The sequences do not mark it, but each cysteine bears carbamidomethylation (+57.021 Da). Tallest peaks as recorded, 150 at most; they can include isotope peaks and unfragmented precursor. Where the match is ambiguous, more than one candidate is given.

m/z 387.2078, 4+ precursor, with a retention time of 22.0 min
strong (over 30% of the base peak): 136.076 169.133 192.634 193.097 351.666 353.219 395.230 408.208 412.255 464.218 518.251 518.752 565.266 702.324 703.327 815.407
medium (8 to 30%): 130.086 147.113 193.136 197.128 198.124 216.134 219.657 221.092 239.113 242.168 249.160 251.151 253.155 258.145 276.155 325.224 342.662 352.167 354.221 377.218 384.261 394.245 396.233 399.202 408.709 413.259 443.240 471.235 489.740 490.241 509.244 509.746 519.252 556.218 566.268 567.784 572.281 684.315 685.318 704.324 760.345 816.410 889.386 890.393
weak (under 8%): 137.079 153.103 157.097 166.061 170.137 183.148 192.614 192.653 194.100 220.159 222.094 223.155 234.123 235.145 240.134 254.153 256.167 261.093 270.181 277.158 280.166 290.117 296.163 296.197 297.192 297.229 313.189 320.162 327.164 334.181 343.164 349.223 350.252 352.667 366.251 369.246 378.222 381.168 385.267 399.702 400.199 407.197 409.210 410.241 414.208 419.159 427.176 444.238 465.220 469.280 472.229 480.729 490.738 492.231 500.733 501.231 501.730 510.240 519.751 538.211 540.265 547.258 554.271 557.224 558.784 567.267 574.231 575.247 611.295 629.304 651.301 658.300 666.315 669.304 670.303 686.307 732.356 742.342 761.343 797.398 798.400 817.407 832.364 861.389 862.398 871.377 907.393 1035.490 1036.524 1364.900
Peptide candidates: {"SKPVVGYLHTGMEK": "99%"}
Molecular formula: C69H112N18O20S
Monoisotopic mass: 1544.8021 Da
Precursor mass error: -0.0 ppm
Cleavages seen: 12 of 13
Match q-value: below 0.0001
Protein: NADH-quinone oxidoreductase subunit D (nqo4, A0A0D8FXH2)
Protein positions: 96-109
Taxon: Ferrimicrobium acidiphilum
Identified fragments:
130.086 → y1-NH3
136.076 → immonium Y
137.079 → immonium Y M+1
147.113 → y1
157.097 → b3^2
169.133 → int. PV-CO
170.137 → int. PV-CO M+1
193.097 → int. GY-CO
194.100 → int. GY-CO M+1
197.128 → int. PV
198.124 → b2-H2O
216.134 → b2
221.092 → int. GY
222.094 → int. GY M+1
223.155 → int. LH-CO
239.113 → int. HT
251.151 → int. LH
256.167 → b5^2
258.145 → y2-H2O
261.093 → int. ME
276.155 → y2
277.158 → y2 M+1
290.117 → int. TGM
296.163 → b3-NH3
296.197 → int. PVV
313.189 → b3
320.162 → int. VGY
325.224 → int. KPV
342.662 → y6-H2O^2
343.164 → y6-H2O^2 M+1
351.666 → y6^2
352.167 → y6^2 M+1
352.667 → y6^2 M+2
353.219 → int. PVVG
354.221 → int. PVVG M+1
384.261 → a4
385.267 → a4 M+1
394.245 → b4-H2O
395.230 → b4-NH3
396.233 → b4-NH3 M+1
399.202 → y7-H2O^2
399.702 → y7-H2O^2 M+1
407.197 → y3
408.208 → y7^2
408.709 → y7^2 M+1
409.210 → y7^2 M+2
412.255 → b4
413.259 → b4 M+1
419.159 → int. TGME
427.176 → int. HTGM
464.218 → y4
465.220 → y4 M+1
471.235 → int. GYLH
480.729 → y8-H2O^2
489.740 → y8^2
490.241 → y8^2 M+1
490.738 → y8^2 M+2
509.244 → y9-H2O^2
509.746 → y9-H2O^2 M+1
518.251 → y9^2
518.752 → y9^2 M+1
519.252 → y9^2 M+2
519.751 → y9^2 M+3
547.258 → y5-H2O
558.784 → y10-H2O^2
565.266 → y5
566.268 → y5 M+1
567.267 → y5 M+2
567.784 → y10^2
684.315 → y6-H2O
685.318 → y6-H2O M+1
702.324 → y6
703.327 → y6 M+1
704.324 → y6 M+2
797.398 → y7-H2O
798.400 → y7-H2O M+1
815.407 → y7
816.410 → y7 M+1
817.407 → y7 M+2
1035.490 → y9

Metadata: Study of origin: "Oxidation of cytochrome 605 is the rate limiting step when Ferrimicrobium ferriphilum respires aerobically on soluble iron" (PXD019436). Origin (species): Ferrimicrobium acidiphilum DSM 19497. Sample details: strain: DSM 19497; material: cells. For digestion, trypsin was used. Mass spectrometer: Orbitrap Fusion. Fragmentation method: HCD.